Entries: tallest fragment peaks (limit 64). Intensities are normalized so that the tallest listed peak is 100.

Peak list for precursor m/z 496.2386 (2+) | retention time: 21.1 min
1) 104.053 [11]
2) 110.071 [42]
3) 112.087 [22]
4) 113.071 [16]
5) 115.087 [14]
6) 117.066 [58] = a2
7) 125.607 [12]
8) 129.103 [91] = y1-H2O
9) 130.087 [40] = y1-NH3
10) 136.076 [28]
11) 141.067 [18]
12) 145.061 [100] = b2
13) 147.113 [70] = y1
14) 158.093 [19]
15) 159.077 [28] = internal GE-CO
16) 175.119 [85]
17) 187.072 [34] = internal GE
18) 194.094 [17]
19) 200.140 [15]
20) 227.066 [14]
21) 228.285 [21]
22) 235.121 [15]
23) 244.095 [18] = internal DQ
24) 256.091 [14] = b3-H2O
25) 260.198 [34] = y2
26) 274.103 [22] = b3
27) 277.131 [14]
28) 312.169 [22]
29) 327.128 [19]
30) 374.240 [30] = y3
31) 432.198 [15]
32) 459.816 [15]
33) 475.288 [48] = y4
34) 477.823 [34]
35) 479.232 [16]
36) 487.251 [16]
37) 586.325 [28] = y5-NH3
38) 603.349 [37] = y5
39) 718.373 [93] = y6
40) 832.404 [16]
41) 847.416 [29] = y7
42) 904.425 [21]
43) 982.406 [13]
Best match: SGEDQTNLK
How sure: near certain
Molecular formula: C39H66N12O18
Error: +0.9 ppm
Cleavages seen: 7 of 8
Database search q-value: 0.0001
Source protein: Saccharopine dehydrogenase NADP binding domain-containing protein (A0A8R2LX90)
Residues: 56-64
Organism: Bombyx mori

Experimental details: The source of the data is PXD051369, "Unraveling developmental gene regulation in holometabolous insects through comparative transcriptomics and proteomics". The analysed material came from Bombyx mori. The sample: material: whole animal; time: egg, freshly laid (white); stage: egg. The proteins were cleaved with trypsin. Mass spectrometer Orbitrap Exploris 480, fragmentation HCD.